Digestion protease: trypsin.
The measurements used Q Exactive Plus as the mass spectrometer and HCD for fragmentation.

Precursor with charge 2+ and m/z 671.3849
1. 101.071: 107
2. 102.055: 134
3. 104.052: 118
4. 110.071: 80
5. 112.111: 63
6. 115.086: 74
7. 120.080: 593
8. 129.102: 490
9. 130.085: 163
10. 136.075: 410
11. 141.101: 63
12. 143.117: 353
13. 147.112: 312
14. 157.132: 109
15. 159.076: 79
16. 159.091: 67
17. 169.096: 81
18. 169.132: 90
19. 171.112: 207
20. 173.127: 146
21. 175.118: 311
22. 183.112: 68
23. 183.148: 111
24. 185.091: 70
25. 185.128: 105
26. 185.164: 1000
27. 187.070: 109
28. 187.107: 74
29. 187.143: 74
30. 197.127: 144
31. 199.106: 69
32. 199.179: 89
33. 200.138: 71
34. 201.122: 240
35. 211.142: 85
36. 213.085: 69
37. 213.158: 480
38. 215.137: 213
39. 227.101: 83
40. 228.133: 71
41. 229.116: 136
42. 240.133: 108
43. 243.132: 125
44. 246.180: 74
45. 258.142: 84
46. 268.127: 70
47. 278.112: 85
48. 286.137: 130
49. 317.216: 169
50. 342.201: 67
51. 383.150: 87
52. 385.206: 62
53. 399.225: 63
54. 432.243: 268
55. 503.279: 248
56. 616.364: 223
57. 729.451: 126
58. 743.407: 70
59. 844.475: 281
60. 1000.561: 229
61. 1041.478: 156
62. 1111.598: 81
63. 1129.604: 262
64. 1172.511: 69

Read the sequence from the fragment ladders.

The neutral mass calculated from the precursor m/z 671.3849 and charge 2+ is 1340.755 Da.

With water plus a proton (19.018) as the starting point, the y ladder from the C-terminus reads:
y1 147.112: +128.094 = K
y2 246.180: +99.068 = V
y3 317.216: +71.036 = A
y4 432.243: +115.027 = tentatively D
y5 503.279: +71.036 = A
y6 616.364: +113.085 = L/I
y7 729.451: +113.087 = L/I
y8 844.475: +115.024 = tentatively D
y? 1000.561: +156.086 = tentatively R, or G + V, order unknown
y? 1129.604: +129.043 = E
From the end of the y ladder to the whole peptide (MH+): 212.16 = tentatively L/I + V, order unknown

b-ion series, N-terminus onward, starting at 1.007 (a proton):
b2 213.158: +212.151 = tentatively L/I + V, order unknown
b3 342.201: +129.043 = E
b4 399.225: +57.024 = G

Across the two ladders, b 399.225 to the complement of y 844.475: 99.07 = V

Together the steps give [212.151]EGV[115.024]LLA[115.027]AVK, with each open stretch written as its mass. L is written for L/I.

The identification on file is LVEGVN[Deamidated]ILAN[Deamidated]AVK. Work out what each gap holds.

The gap of 212.151 is LV, calculated 212.152.
The gap of 115.024 is N[Deamidated], calculated 115.027.
The gap of 115.027 is N[Deamidated], calculated 115.027.
The peptide's calculated mass is 1340.755 Da.

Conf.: firm, 99%
Labelled peaks:
147.112,y1
246.180,y2
317.216,y3
432.243,y4
503.279,y5
616.364,y6
729.451,y7
844.475,y8
1000.561,y10
1129.604,y11
213.158,b2
342.201,b3
399.225,b4
129.102,y1-H2O
130.085,y1-NH3
1111.598,y11-H2O
185.164,a2
268.127,internal VEG-H2O
286.137,internal VEG
385.206,internal VEGV
102.055,imm. E